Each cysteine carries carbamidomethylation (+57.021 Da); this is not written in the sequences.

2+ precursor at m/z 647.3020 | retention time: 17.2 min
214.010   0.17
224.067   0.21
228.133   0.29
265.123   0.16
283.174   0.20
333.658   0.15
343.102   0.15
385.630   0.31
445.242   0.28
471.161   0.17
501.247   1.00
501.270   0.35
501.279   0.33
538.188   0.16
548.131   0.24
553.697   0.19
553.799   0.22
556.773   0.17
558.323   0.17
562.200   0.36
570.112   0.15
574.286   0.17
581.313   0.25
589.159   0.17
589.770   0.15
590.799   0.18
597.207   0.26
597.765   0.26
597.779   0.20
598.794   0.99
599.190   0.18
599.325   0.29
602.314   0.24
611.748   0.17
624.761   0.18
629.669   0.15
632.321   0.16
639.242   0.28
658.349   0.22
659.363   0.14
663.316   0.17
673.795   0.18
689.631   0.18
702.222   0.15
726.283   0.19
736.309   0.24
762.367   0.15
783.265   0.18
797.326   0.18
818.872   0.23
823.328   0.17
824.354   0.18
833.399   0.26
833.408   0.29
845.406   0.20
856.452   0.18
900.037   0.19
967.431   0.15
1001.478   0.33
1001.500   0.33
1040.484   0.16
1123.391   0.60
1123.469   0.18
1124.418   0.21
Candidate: YEPAAVSEQGDK
Match confidence: very likely
Chemical formula: C55H84N14O22
Precursor error: +0.8 ppm
Matched intensity: 13%
Protein's organism: Homo sapiens
Observed mass: 1292.589 Da
Ions assigned: 501.247 -> y10^2 | 1001.500 -> y10 | 833.399 -> y8 | 556.773 -> y11-H2O^2 | 265.123 -> a2 | 762.367 -> y7

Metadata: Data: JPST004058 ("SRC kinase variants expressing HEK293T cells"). The sample was obtained from Homo sapiens. The sample: strain: HEK293T; material: cell lysate; extract: TiO2 phosphopeptide enrichment. Enzymatic digestion was performed using trypsin.